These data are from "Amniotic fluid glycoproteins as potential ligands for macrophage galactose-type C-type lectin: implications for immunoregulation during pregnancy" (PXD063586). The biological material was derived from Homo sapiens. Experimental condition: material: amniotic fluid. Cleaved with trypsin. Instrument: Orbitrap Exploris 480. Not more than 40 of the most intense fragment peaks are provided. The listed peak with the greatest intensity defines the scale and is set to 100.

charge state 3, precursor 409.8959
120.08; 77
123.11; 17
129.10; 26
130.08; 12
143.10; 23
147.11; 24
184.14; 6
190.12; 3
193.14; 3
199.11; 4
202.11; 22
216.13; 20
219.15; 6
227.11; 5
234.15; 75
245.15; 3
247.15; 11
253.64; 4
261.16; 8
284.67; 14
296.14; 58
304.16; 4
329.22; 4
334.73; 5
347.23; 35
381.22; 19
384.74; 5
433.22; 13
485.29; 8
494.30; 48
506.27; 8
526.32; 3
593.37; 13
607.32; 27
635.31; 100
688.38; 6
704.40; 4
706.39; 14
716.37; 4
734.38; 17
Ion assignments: 147.11 y1 +K, 234.15 y2 +S, 347.23 y3 +L, 494.30 y4 +F, 593.37 y5 +V, 296.14 b2 +[Carbamidomethyl]-TH, 506.27 b4 +LP, 253.64 b4++, 635.31 b5 +E, 734.38 b6 +V, 129.10 y1-H2O, 130.08 y1-NH3, 216.13 y2-H2O, 329.22 y3-H2O, 704.40 y6-H2O, 716.37 b6-H2O, 381.22 a3, 607.32 a5, 706.39 a6, 219.15 int(VF-CO), 247.15 int(VF), 261.16 int(FL), 120.08 immonium F
Ranking:
  [Carbamidomethyl]-THLPEVFLSK - 45%
  TH[Carbamidomethyl]LPEVFLSK - 30%
These differ only in where the modification sits.